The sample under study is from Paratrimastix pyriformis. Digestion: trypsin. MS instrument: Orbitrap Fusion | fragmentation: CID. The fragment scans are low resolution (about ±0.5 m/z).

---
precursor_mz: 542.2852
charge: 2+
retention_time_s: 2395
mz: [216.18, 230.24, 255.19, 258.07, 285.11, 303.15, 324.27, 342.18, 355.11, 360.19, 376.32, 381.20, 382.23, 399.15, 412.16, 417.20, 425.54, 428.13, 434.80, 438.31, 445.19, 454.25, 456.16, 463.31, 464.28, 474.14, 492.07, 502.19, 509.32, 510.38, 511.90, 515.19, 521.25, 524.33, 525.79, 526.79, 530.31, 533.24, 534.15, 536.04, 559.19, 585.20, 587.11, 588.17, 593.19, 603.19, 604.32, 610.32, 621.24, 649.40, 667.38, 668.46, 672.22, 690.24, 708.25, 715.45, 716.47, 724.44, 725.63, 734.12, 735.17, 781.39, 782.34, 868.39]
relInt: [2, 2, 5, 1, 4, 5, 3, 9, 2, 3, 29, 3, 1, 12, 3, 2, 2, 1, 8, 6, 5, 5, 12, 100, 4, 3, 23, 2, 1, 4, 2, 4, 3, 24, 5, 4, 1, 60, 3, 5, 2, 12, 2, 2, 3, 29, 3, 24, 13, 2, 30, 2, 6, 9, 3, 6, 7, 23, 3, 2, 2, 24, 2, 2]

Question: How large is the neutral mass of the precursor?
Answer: A neutral mass of 1082.556 Da follows from (m/z − 1.00728) × 2.

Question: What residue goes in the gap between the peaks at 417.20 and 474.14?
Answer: Delta = 56.94; match: glycine (G) (residue mass 57.02).

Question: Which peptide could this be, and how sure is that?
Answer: TGGSGGGFSK[TMT6plex] (0.99)

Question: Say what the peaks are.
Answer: 285.11 is b4-H2O, 303.15 is b4, 342.18 is b5-H2O, 360.19 is b5, 376.32 is y1, 399.15 is b6-H2O, 417.20 is b6, 434.80 is y7++, 445.19 is y2-H2O, 456.16 is b7-H2O, 463.31 is y2, 464.28 is y2 M+1, 474.14 is b7, 492.07 is y9++, 533.24 is prec-H2O++, 603.19 is b8-H2O, 604.32 is b8-H2O M+1, 610.32 is y3, 621.24 is b8, 667.38 is y4, 668.46 is y4 M+1, 690.24 is b9-H2O, 708.25 is b9, 724.44 is y5, 725.63 is y5 M+1, 781.39 is y6, 782.34 is y6 M+1

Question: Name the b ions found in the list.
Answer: b4, b5, b6, b7, b8 and b9.

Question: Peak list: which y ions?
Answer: y1, y2, y3, y4, y5, y6, y7 and y9.

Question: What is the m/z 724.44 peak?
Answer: m/z 724.44 is labelled y5, which refers to the last 5 residues (GGFSK), charge 1+.